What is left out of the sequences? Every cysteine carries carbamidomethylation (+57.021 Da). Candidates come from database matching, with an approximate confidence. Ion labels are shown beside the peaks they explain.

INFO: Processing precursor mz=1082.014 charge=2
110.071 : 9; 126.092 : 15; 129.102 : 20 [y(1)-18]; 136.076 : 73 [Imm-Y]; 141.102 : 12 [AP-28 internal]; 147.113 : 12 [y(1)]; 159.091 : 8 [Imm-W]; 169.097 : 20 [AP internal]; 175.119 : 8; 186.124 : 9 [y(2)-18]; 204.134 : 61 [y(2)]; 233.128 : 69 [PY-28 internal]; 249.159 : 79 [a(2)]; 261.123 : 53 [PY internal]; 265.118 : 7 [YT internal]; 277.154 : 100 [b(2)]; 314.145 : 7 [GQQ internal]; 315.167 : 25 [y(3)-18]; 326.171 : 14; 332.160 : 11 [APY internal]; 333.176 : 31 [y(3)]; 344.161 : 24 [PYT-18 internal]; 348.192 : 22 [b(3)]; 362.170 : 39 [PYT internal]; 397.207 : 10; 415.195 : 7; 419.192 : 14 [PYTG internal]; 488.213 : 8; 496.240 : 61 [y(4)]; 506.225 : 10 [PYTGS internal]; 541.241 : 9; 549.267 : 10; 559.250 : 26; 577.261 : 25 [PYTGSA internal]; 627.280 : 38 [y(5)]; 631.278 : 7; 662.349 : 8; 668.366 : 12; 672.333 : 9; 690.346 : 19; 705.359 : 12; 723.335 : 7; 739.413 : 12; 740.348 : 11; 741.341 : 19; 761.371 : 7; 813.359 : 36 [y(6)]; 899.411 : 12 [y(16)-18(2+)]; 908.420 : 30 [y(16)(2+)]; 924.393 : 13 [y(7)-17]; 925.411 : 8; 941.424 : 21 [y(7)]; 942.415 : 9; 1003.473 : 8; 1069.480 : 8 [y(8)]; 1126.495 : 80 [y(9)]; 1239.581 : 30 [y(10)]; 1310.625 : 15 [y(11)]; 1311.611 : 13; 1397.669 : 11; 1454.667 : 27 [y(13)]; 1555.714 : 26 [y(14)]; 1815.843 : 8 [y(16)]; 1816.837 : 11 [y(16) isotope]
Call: YLAPYTGSAIGQQWMYEGK, 0.99
Formula: C100H143N23O29S
Theoretical neutral mass: 2162.0143 Da
Backbone bonds with an ion: 15 of 18
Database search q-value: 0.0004
Species: Streptomyces coelicolor
Neutral mass: 2162.013 Da

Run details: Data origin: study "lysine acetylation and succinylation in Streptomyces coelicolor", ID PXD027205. The analysed material came from Streptomyces coelicolor. Conditions of this sample: strain: M145; material: mycelium cells; medium: TSB with 50 mM glucose; time: log phase, 2 days. Proteins were proteolysed with trypsin. Data were collected with HCD fragmentation on Q Exactive HF-X.